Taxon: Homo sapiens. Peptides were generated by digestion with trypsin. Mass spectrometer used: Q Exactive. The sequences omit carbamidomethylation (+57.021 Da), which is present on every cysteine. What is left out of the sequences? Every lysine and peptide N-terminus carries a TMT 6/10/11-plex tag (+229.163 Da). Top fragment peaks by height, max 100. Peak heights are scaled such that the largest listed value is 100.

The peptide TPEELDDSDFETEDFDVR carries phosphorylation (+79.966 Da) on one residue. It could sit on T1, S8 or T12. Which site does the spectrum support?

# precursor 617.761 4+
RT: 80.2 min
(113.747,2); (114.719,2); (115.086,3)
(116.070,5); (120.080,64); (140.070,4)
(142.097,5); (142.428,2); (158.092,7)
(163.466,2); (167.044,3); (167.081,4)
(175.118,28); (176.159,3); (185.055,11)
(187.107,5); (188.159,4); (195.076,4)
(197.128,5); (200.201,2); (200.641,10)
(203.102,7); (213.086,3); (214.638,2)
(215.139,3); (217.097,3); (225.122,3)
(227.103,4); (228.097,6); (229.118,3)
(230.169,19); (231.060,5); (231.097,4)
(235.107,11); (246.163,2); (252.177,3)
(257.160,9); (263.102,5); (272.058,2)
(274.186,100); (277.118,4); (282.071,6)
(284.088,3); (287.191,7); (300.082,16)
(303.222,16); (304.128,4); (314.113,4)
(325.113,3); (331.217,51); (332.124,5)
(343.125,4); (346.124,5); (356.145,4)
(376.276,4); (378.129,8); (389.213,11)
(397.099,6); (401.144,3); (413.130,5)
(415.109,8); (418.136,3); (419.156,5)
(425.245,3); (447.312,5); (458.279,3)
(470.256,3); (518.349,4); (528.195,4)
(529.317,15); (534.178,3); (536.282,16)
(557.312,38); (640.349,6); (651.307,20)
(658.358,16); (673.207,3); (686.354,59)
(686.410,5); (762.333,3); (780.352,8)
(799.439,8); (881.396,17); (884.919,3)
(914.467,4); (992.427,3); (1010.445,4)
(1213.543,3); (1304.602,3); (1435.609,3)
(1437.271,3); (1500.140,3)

The signal assigned to y7 at 881.396 and y8 at 1010.445 is compatible with S8 and not with T12. The evidence from b1 at 331.217, b3 at 557.312 and b4 at 686.354 fits S8 and not T1. The location is S8: TPEELDDS[Phospho]DFETEDFDVR.

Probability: 0.99
Peak annotations: Imm-F = 120.080, y1-17 = 158.092, y1 = 175.118, int(ET-28) = 203.102, int(ET-18) = 213.086, int(PE) = 227.103, int(LD) = 229.118, whole tag = 230.169, int(DD) = 231.060, int(ET) = 231.097, int(DF-28) = 235.107, y2-17 = 257.160, int(DF) = 263.102, y2 = 274.186, int(FE) = 277.118, a1 = 303.222, b1 = 331.217, int(TED) = 346.124, int(PEE) = 356.145, int(DFD) = 378.129, y3 = 389.213, a3 = 529.317, y4 = 536.282, b3 = 557.312, y5 = 651.307, a4 = 658.358, b4 = 686.354, y6-18 = 762.333, y6 = 780.352, b5 = 799.439, y7 = 881.396, b6 = 914.467, y8-18 = 992.427, y8 = 1010.445, b9-98 = 1213.543